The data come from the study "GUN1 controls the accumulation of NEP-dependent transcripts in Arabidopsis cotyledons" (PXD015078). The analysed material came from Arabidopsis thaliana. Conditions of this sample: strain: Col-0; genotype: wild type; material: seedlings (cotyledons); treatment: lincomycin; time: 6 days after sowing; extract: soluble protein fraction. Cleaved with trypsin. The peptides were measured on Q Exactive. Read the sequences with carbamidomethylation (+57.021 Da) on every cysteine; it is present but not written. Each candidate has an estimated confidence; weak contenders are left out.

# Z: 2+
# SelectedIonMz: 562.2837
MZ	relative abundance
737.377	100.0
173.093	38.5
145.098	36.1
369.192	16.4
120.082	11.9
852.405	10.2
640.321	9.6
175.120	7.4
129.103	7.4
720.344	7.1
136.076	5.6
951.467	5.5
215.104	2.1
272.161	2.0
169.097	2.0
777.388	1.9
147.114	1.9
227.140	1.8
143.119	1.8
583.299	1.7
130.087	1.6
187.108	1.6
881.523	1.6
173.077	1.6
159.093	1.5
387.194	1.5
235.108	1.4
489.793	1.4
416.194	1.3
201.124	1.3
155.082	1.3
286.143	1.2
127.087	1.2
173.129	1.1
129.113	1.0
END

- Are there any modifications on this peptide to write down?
  Modifications to report: none.

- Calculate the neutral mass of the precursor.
  1122.553 Da, from (m/z − 1.00728) × 2.

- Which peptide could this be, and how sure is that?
  TAVDPGNFFR
Probability: 99%
Runners-up: -

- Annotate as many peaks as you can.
  120.082 -> F immonium, 129.113 -> R immonium, 145.098 -> a2, 155.082 -> b2-18, 173.093 -> b2, 175.120 -> y1, 187.108 -> int VD-28, 215.104 -> int VD, 272.161 -> b3, 286.143 -> int AVD, 369.192 -> y6^2, 387.194 -> b4, 416.194 -> int PGNF, 583.299 -> y4, 640.321 -> y5, 720.344 -> y6-17, 737.377 -> y6, 852.405 -> y7, 951.467 -> y8

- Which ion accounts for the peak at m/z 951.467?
  That peak, m/z 951.467, is y8: the last 8 residues (VDPGNFFR), charge 1+.

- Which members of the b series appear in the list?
  b2, b3 and b4.